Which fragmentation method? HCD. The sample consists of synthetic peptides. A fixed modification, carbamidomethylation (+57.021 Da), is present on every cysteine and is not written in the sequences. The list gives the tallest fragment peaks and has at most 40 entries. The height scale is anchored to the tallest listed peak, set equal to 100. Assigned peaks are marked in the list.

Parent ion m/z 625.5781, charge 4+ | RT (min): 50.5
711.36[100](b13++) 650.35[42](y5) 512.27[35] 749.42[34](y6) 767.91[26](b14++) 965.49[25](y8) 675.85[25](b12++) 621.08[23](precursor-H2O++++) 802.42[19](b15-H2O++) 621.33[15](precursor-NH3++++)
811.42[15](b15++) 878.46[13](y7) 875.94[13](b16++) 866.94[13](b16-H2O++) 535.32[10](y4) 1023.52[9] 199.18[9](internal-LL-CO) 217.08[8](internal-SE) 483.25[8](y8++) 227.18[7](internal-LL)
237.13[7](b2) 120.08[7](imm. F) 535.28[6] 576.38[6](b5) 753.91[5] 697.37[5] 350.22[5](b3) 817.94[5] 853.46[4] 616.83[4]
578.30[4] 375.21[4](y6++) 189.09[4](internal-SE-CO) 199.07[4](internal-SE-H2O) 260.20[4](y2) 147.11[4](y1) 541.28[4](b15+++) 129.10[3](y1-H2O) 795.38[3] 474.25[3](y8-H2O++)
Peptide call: VHLLLGGERMEDALSEVDFQLK [0.99]
PTMs: none | Precursor mass error: -0.2 ppm | Neutral mass: 2498.283 Da | Order not shown by the fragments: V1-H2, G6-D12, F19-Q20